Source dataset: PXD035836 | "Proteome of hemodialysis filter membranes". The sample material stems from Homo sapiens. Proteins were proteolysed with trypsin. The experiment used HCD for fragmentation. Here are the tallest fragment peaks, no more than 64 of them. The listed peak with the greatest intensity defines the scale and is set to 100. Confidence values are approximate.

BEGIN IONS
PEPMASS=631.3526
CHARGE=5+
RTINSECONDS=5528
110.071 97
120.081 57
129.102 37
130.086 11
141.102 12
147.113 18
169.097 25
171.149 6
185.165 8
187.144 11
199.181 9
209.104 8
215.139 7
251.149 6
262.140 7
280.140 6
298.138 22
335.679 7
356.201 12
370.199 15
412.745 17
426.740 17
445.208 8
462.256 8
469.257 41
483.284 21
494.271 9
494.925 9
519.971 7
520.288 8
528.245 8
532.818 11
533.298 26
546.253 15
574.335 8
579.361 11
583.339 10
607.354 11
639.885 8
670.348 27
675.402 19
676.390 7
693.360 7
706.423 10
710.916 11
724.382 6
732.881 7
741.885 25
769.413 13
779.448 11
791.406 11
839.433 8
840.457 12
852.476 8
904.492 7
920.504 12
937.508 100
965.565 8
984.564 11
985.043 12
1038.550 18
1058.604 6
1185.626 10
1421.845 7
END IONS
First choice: KLLSHC[+57.0215]LLVTLAAHLPAEFTPAVHASLDK [99%]
Mods: carbamidomethylation on C6
Molecular formula: C144H234N38O39S
Theoretical neutral mass: 3151.7216 Da
Mass error: +1.6 ppm
Cleavages seen: 23 of 28
Source protein: Hemoglobin subunit alpha (HBA1, P69905)
Position in protein: 100-128
Taxon: Homo sapiens
Measured neutral mass: 3151.727 Da
Stretches of unproven order: K1-S4, A17-E18, S26-L27
Labelled peaks: {"937.508": "y9", "110.071": "H immonium", "120.081": "F immonium", "469.257": "y9(2+)", "129.102": "y1-H2O", "670.348": "y6", "533.298": "y5", "169.097": "int PA", "741.885": "y14(2+)", "298.138": "int PAE", "483.284": "b8(2+)", "675.402": "b12(2+)", "147.113": "y1", "1038.550": "y10", "426.740": "b7(2+)", "546.253": "int PAEFT", "370.199": "b6(2+)", "769.413": "y7", "141.102": "int PA-CO", "840.457": "y8", "579.361": "b5", "187.144": "int TL-CO", "779.448": "b14(2+)", "130.086": "y1-NH3", "710.916": "b13(2+)", "532.818": "b9(2+)", "984.564": "b18(2+)", "1185.626": "y11", "583.339": "b10(2+)", "494.925": "y14(3+)", "445.208": "int PAEF", "639.885": "b11(2+)", "574.335": "b10-H2O(2+)", "462.256": "y4", "209.104": "int AH", "852.476": "b7", "965.565": "b8", "693.360": "y13(2+)", "335.679": "y6(2+)", "519.971": "b14(3+)", "262.140": "y2", "904.492": "y25(3+)", "732.881": "y14-H2O(2+)", "215.139": "int TL", "251.149": "int HL", "280.140": "int AAH"}